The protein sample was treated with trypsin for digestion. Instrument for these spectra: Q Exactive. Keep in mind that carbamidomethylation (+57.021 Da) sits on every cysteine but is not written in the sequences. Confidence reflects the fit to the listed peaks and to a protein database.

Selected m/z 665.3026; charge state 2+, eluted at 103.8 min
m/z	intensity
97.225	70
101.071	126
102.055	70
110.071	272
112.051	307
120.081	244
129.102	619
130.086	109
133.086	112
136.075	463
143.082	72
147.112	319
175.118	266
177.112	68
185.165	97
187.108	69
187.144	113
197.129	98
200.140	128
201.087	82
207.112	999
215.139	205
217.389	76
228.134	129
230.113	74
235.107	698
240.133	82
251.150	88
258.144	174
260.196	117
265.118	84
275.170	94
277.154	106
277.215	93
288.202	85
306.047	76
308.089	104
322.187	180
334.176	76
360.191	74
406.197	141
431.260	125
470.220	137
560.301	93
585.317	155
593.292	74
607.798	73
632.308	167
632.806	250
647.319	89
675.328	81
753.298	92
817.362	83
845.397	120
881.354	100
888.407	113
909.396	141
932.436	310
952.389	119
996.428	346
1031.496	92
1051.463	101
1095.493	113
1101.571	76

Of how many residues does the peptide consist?
The peptide has 12 residues.

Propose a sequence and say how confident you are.
SFVSSM(+15.99)DEGVQK, probability 0.99

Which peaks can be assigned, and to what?
a2 = 207.112; b2 = 235.107; y1-H2O = 129.102; y9 = 996.428; y1 = 147.112; immonium F = 120.081; y2-NH3 = 258.144; y8 = 909.396; immonium Q = 101.071; y4 = 431.260; y8-CH4SO = 845.397; y10 = 1095.493; y1-NH3 = 130.086; y2 = 275.170; y5 = 560.301; y10-CH4SO = 1031.496; y6 = 675.328; b3 = 334.176; immonium E = 102.055

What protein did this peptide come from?
Glutamate receptor (grik6, A0A8M1QHZ3), residues 297 to 308.

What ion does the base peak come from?
mz=207.112; ion=a2; description=the first 2 residues (SF), charge 1+, minus CO

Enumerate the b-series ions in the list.
b2 and b3.

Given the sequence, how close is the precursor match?
m/z (calc) = 665.3032; error = -0.9 ppm.